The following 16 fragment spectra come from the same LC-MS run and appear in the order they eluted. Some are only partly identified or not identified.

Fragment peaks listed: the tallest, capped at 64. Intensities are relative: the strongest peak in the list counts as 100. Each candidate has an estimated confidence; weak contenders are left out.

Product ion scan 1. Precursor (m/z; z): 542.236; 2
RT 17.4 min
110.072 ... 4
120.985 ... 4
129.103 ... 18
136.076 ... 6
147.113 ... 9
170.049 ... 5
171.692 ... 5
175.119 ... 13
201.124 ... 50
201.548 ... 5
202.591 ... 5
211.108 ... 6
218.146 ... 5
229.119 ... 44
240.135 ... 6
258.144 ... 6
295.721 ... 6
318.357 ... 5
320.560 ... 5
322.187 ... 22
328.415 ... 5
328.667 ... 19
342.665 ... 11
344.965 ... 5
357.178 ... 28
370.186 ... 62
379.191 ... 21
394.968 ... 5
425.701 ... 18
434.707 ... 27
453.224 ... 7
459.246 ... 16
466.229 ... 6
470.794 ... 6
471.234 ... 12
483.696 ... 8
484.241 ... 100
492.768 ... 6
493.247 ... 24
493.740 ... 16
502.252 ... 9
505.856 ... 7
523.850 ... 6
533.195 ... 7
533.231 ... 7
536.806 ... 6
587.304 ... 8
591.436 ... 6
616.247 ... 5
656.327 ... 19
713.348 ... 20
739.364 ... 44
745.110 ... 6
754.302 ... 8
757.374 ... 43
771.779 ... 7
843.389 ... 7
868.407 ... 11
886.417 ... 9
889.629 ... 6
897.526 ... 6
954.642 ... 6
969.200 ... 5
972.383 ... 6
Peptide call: VETS[Phospho]QHFR
Match probability: 0.99
Calculated mass: 1082.4546 Da | Bonds covered: 6 of 7 | Taxon: Mus musculus
Ion assignments: 110.072 imm(H) | 175.119 y1 | 201.124 a2 | 211.108 b2-H2O | 229.119 b2 | 322.187 y2 | 328.667 y5-H3PO4^2+ | 379.191 y6-H3PO4^2+ | 459.246 y3 | 483.696 y7-H2O^2+ | 493.247 parent-H3PO4^2+ | 533.231 parent-H2O^2+ | 587.304 y4 | 656.327 y5-H3PO4 | 754.302 y5 | 757.374 y6-H3PO4 | 886.417 y7-H3PO4

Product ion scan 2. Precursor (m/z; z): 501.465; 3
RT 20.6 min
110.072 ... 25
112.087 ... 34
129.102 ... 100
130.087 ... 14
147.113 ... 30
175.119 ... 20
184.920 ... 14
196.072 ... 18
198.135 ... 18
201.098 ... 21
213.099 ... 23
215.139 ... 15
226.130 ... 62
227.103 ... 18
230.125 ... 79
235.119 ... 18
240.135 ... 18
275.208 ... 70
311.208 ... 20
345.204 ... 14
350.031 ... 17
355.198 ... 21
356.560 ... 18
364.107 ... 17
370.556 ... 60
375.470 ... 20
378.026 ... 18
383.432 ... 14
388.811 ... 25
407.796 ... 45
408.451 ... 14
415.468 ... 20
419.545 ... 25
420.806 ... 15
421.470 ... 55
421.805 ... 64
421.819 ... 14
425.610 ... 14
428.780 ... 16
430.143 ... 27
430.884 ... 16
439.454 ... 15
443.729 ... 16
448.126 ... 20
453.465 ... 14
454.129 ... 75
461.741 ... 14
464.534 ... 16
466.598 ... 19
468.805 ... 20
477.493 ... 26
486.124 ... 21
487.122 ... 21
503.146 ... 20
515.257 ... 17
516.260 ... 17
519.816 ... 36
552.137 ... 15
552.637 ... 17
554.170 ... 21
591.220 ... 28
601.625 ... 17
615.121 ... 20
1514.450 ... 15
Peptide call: no reliable match

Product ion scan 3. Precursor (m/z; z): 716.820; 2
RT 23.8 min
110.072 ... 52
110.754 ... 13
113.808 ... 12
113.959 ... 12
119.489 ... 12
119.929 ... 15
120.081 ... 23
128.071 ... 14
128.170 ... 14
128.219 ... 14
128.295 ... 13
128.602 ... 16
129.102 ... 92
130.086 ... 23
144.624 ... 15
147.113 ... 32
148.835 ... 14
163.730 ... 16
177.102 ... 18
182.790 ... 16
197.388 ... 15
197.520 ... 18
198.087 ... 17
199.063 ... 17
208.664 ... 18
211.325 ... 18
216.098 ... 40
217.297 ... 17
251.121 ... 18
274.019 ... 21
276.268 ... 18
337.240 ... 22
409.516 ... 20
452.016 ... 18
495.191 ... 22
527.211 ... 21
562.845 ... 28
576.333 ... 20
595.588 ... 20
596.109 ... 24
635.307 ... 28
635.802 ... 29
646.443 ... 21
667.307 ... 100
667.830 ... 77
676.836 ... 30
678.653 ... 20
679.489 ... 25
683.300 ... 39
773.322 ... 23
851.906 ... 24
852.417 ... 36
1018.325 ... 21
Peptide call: none found

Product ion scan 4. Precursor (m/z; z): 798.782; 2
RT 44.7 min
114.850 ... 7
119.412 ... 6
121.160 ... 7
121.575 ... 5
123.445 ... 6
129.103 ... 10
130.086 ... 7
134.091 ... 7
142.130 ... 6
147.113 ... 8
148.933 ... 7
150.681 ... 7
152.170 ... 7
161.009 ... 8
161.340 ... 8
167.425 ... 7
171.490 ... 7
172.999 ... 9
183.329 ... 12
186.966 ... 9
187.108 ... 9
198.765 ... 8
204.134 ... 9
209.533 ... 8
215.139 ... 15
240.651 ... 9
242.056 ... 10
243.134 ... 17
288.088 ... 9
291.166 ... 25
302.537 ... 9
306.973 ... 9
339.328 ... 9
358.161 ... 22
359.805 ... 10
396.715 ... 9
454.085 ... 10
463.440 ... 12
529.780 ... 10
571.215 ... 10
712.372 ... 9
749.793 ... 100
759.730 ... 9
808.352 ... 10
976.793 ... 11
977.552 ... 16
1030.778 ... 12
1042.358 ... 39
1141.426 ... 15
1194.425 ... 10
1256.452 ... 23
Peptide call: unassigned

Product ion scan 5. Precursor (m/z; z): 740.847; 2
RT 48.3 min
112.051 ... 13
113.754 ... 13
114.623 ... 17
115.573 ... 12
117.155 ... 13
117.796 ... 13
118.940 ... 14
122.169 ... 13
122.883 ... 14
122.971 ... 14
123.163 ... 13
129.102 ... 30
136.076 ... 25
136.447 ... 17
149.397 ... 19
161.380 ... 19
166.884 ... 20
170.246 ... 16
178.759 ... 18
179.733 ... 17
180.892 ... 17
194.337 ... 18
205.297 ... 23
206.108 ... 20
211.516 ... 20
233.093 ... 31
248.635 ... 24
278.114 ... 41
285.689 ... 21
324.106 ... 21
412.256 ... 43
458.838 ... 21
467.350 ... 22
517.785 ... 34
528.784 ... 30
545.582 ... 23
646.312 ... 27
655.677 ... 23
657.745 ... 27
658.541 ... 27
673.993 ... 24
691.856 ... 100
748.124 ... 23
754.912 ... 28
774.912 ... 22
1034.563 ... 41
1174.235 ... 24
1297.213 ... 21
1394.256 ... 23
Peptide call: no peptide assigned

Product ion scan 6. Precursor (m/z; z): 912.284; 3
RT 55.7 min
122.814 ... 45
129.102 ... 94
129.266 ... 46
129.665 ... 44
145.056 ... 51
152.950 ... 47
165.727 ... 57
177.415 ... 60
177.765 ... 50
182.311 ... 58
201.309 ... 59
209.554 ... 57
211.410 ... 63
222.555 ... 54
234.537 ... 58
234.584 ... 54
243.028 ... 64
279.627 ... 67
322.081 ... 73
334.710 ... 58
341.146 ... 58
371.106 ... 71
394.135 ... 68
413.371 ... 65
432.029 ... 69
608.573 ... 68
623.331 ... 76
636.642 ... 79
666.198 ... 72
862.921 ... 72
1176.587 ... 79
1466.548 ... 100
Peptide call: no confident match

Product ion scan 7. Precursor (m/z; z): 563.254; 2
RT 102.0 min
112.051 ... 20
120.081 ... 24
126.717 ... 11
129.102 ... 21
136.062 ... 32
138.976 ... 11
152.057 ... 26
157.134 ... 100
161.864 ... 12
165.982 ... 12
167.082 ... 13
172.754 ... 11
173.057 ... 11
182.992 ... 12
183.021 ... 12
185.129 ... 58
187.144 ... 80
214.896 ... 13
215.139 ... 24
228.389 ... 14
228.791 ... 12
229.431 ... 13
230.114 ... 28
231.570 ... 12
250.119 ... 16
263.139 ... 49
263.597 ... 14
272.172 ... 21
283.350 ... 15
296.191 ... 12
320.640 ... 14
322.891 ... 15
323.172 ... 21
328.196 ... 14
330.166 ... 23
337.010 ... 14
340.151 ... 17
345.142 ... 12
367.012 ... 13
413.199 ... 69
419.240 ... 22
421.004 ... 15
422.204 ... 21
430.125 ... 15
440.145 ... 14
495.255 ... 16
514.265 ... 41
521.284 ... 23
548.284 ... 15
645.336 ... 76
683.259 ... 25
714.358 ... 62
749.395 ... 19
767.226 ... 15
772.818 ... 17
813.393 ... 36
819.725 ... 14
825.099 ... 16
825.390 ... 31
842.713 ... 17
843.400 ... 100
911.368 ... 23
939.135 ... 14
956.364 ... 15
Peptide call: not identified

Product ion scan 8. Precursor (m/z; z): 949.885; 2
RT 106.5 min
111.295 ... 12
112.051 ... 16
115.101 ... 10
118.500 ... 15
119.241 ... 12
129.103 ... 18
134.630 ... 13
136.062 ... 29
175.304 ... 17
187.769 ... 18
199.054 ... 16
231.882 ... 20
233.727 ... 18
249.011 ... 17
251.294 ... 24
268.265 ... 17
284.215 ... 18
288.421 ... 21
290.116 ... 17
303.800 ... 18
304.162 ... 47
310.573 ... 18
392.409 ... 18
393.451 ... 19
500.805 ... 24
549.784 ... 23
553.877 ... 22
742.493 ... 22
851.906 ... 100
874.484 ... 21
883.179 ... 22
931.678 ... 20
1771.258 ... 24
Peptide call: unidentified

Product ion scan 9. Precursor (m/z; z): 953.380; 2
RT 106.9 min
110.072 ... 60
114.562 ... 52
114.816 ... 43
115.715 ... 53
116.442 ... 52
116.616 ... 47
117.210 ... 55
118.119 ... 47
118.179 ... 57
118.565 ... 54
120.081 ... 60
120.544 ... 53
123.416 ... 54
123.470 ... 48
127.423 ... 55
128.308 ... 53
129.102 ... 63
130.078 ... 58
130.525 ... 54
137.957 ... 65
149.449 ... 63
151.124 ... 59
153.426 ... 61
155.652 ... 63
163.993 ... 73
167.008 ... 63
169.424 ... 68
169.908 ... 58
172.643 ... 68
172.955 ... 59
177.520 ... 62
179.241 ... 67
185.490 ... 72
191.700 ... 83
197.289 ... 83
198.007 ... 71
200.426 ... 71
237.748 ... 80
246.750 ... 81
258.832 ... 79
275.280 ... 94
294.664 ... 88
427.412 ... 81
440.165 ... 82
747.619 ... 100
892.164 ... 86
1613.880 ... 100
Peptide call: unknown

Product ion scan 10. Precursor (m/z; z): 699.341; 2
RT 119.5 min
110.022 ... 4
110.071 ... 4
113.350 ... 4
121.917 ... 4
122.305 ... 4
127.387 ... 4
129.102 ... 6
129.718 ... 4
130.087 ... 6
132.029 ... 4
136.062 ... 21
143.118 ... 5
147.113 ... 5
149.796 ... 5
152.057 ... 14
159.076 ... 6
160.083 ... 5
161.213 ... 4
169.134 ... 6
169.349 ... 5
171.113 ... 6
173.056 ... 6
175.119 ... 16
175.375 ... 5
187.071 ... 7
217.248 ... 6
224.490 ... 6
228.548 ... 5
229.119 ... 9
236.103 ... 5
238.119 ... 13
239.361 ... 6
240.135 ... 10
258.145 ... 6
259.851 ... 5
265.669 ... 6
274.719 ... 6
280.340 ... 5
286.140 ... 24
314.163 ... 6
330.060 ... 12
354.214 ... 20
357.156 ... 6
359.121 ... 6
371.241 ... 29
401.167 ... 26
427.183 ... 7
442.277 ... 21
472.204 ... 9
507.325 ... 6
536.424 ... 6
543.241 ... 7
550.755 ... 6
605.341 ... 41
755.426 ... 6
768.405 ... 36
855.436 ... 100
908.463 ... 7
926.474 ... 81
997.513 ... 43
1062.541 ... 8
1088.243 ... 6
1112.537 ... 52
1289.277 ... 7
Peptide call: unknown

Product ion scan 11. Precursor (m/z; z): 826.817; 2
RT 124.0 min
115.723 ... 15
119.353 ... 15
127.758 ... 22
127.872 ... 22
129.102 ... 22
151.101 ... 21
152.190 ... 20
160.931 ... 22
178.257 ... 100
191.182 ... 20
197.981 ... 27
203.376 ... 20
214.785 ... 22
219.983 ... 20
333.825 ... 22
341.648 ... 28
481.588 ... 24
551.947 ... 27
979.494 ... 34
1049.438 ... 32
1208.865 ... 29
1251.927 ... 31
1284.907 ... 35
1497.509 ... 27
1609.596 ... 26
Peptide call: no reliable match

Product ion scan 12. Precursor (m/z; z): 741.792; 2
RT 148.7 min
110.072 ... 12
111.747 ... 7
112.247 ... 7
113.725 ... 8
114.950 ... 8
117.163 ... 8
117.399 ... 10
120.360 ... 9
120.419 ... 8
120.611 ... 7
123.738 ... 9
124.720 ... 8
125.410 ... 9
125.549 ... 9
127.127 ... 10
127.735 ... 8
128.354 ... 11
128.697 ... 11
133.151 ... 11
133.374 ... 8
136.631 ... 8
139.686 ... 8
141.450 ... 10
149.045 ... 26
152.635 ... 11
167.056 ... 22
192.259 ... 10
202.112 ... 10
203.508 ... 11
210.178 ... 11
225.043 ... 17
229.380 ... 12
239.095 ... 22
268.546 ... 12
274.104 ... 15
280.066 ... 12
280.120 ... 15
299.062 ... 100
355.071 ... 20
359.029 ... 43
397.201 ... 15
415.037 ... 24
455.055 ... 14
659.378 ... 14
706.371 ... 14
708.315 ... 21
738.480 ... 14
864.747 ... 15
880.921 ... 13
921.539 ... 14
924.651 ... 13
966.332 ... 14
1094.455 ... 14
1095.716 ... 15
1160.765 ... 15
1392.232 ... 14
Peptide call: [Gln->pyro-Glu]-QNYKNY[Phospho]SMESR
Match probability: 0.25
Also possible: [Gln->pyro-Glu]-QNYKNYS[Phospho]MESR - 0.10; [Gln->pyro-Glu]-QNYKNYSMES[Phospho]R - 0.05
The peaks do not settle the modification site.
Ion assignments for the first candidate: 966.332 y7 | 1094.455 y8

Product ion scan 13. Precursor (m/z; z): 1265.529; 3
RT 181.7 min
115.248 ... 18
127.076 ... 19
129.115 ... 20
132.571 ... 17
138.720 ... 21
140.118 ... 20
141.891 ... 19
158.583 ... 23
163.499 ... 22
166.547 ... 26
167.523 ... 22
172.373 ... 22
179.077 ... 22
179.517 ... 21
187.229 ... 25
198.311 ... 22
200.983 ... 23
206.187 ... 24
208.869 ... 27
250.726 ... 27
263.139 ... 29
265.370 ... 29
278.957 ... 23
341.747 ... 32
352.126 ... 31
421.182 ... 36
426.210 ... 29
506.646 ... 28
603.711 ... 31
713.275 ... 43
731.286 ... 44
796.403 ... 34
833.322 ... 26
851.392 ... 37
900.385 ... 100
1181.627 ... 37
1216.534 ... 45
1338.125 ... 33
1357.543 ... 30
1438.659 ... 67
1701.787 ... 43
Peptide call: no peptide assigned

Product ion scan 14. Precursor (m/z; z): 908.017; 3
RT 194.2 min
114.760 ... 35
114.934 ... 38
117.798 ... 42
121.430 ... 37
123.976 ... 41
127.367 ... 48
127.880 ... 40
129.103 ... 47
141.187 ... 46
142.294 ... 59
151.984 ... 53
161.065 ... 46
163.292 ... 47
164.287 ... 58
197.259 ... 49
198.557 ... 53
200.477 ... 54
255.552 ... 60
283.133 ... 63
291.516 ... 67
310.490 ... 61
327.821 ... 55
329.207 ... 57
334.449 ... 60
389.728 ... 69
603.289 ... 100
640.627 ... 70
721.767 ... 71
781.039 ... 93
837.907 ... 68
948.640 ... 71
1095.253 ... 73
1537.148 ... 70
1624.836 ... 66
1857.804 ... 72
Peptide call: no confident match

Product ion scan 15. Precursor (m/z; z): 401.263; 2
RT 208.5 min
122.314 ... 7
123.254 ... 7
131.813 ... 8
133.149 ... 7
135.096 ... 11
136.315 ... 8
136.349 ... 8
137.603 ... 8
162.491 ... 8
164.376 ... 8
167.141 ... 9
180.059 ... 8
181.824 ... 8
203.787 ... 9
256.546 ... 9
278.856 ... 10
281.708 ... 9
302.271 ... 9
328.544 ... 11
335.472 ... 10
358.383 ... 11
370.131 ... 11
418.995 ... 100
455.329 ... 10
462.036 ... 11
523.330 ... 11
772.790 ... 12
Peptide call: not identified

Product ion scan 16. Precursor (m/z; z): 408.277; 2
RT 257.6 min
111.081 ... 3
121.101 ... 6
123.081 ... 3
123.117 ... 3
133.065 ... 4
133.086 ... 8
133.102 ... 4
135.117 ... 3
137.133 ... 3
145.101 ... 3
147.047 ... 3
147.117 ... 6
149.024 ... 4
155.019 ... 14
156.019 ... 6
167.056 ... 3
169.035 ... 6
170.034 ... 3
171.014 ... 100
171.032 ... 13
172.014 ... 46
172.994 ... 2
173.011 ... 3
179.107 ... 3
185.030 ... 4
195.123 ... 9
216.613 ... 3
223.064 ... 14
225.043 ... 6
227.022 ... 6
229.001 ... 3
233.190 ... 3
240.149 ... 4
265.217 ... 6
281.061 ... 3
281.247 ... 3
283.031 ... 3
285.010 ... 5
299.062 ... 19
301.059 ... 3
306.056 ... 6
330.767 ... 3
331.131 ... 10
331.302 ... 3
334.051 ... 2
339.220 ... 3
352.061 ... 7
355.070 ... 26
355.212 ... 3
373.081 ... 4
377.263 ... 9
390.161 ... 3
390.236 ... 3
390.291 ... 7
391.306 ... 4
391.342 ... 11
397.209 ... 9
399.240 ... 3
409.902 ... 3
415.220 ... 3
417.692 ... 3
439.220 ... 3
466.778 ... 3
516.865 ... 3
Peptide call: unknown

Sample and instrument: Taxonomy: Mus musculus. The study asks how loss of the nuclear-envelope phosphatase CTDNEP1 drives MYC-amplified medulloblastoma. Label-free phosphoproteomics compared primary cerebellar neural progenitor cells from Ctdnep1 conditional knockout mice with control mice to find candidate CTDNEP1 substrates. Sample details: material: cerebellar neural progenitor cells (primary culture); extract: phosphopeptides. Proteins were digested with trypsin. Data acquired on LTQ Orbitrap Elite.